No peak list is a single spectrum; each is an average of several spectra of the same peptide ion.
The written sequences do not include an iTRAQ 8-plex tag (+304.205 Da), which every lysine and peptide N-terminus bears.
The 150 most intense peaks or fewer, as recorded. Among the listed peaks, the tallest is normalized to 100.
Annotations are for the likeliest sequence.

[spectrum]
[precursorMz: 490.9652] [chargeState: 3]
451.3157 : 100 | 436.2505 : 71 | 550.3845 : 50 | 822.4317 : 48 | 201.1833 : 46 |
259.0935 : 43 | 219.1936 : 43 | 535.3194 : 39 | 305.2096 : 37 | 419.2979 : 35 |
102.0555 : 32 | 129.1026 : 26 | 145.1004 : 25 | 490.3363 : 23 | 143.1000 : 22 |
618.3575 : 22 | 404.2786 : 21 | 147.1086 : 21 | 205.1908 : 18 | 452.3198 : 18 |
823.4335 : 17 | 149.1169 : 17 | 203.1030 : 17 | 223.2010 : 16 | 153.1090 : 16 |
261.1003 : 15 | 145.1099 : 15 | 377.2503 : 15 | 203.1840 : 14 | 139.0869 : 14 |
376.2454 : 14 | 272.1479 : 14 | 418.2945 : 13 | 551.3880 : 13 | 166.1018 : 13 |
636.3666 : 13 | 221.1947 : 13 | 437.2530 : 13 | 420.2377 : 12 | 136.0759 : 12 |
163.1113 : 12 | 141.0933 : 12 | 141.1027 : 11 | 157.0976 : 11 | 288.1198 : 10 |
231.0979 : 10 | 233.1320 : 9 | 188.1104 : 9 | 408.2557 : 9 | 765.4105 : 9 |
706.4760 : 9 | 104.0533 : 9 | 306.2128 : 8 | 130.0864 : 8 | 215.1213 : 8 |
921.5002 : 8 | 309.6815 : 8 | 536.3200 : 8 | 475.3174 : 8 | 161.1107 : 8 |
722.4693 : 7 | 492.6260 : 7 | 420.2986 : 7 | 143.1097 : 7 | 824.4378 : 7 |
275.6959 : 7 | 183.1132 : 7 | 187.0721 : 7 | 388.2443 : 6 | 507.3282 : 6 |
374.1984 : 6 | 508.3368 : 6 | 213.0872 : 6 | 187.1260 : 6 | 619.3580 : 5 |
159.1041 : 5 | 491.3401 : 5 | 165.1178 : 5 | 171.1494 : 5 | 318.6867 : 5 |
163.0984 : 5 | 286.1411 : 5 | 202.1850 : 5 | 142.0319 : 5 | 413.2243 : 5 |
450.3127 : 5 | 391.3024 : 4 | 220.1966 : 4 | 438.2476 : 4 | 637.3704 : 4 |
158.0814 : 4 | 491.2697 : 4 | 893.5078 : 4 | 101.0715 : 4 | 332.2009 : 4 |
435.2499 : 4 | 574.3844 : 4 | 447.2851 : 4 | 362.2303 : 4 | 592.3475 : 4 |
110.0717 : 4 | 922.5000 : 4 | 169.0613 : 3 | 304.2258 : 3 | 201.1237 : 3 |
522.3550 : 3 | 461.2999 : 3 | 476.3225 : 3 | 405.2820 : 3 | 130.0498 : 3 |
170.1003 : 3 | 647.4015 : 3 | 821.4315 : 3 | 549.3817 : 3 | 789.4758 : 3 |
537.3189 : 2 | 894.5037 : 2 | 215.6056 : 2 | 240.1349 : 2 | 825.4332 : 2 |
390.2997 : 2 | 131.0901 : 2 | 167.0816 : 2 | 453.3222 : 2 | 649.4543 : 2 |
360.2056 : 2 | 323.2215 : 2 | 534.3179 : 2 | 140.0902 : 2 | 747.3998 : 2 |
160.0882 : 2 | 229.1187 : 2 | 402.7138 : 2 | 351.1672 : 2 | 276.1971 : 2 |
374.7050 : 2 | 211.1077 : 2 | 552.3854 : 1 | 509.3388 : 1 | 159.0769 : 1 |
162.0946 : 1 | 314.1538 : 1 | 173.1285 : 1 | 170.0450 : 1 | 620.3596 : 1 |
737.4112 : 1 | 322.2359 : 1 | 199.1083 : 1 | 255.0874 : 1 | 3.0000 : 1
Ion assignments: 102.0555 (imm. E); 104.0533 (imm. M); 275.6959 (y2^2); 276.1971 (y2^2 M+1); 286.1411 (internal EGV); 288.1198 (internal TEG); 305.2096 (whole tag); 306.2128 (whole tag M+1); 408.2557 (a1); 436.2505 (b1); 437.2530 (b1 M+1); 451.3157 (y1); 452.3198 (y1 M+1); 453.3222 (y1 M+2); 507.3282 (a2); 535.3194 (b2); 536.3200 (b2 M+1); 537.3189 (b2 M+2); 550.3845 (y2); 551.3880 (y2 M+1); 552.3854 (y2 M+2); 618.3575 (b3-H2O); 619.3580 (b3-H2O M+1); 620.3596 (b3-H2O M+2); 636.3666 (b3); 637.3704 (b3 M+1); 649.4543 (y3); 706.4760 (y4); 737.4112 (a4); 747.3998 (b4-H2O); 765.4105 (b4); 822.4317 (b5); 823.4335 (b5 M+1); 824.4378 (b5 M+2); 825.4332 (b5 M+3); 893.5078 (a6); 894.5037 (a6 M+1); 921.5002 (b6); 922.5000 (b6 M+1)
First choice: MVTEGVVK
ID confidence: very strong
Chemical formula: C51[13C]14H115N15[15N]2O18S | Order not fixed by the main ion series: none

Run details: The specimen is from Escherichia coli. Fragmentation by HCD.